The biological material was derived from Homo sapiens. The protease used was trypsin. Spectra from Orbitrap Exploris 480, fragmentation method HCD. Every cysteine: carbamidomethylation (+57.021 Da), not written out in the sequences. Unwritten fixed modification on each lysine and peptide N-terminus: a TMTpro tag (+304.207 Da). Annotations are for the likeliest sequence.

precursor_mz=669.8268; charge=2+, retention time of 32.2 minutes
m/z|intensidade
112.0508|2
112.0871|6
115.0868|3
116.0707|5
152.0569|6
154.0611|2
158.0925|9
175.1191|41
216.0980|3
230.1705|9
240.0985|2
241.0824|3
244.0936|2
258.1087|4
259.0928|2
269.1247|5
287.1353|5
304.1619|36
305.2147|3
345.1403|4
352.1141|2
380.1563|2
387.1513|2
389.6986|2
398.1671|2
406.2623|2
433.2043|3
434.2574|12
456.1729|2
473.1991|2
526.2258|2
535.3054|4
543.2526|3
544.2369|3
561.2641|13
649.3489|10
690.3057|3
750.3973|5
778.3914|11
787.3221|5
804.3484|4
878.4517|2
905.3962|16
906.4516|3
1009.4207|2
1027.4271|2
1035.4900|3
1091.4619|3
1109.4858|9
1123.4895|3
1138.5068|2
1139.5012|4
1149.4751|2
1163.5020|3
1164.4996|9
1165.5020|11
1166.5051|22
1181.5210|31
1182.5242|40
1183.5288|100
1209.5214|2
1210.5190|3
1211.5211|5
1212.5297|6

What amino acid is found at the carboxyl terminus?
Arginine, i.e. R.

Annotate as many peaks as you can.
y1 (175.1191), y2 (304.1619), y7 (905.3962), y4 (561.2641), b1 (434.2574), b4 (778.3914), b3 (649.3489), y1-NH3 (158.0925), R-NH3 immonium (112.0871), y2-NH3 (287.1353), a4 (750.3973), y6-NH3 (787.3221), b2 (535.3054), internal TNE (345.1403), y6 (804.3484), b5 (906.4516), b6 (1035.4900), y4-H2O (543.2526), y5 (690.3057), whole tag (305.2147), y3 (433.2043), y4-NH3 (544.2369), a1 (406.2623), internal TNEQ (473.1991), internal EQE (387.1513), a5 (878.4517)

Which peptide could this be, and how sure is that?
ETNEQEER
Confidence: confident, 99%

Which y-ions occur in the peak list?
y1, y2, y3, y4, y5, y6 and y7.

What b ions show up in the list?
b1, b2, b3, b4, b5 and b6.

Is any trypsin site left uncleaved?
Missed sites: 0.

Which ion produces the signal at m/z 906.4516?
m/z 906.4516 is b5: the first 5 residues (ETNEQ), charge 1+.